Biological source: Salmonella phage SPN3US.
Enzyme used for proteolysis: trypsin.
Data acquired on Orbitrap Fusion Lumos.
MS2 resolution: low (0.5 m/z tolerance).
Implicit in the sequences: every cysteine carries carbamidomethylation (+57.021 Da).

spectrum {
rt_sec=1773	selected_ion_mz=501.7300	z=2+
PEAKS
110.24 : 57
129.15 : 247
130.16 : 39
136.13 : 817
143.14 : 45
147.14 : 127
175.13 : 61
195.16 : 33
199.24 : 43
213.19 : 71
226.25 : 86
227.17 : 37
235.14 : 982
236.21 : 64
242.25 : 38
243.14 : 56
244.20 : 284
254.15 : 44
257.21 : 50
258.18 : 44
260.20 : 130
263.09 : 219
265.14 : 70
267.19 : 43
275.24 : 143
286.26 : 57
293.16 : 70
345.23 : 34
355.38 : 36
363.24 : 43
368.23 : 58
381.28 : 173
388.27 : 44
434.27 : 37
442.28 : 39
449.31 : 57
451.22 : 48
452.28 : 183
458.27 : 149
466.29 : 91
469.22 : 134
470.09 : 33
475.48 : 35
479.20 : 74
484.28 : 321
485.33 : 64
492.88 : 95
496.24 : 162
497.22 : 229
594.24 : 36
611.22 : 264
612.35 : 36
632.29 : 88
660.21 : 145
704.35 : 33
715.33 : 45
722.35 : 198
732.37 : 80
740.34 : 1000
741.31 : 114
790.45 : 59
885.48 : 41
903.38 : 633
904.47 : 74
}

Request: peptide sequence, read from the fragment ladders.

The precursor at m/z 501.7300 with charge 2+ has a neutral mass of 1001.445 Da.

With water plus a proton (19.018) as the starting point, the y ladder from the C-terminus reads:
y1 147.14: +128.12 = K/Q
y2 244.20: +97.06 = P
y3 381.28: +137.08 = H
y4 496.24: +114.96 = D
y5 611.22: +114.98 = D
y6 740.34: +129.12 = E
y7 903.38: +163.04 = Y
Between the last y ion and the whole peptide (MH+): 99.07 = V

Answer: the peptide is VYEDDHPK, with calculated mass 1001.445 Da. Caveat: nothing in these steps tells K from Q.

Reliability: 0.99
Marked peaks:
- y(1)-H2O, 129.15
- Y immonium, 136.13
- y(1), 147.14
- y(2)-H2O, 226.25
- a(2), 235.14
- y(2), 244.20
- b(2), 263.09
- y(3)-H2O, 363.24
- y(3), 381.28
- y(7)++, 452.28
- prec-H2O++, 492.88
- y(4), 496.24
- y(5), 611.22
- y(5) isotope, 612.35
- y(6)-H2O, 722.35
- y(6), 740.34
- y(7)-H2O, 885.48
- y(7), 903.38
- y(7) isotope, 904.47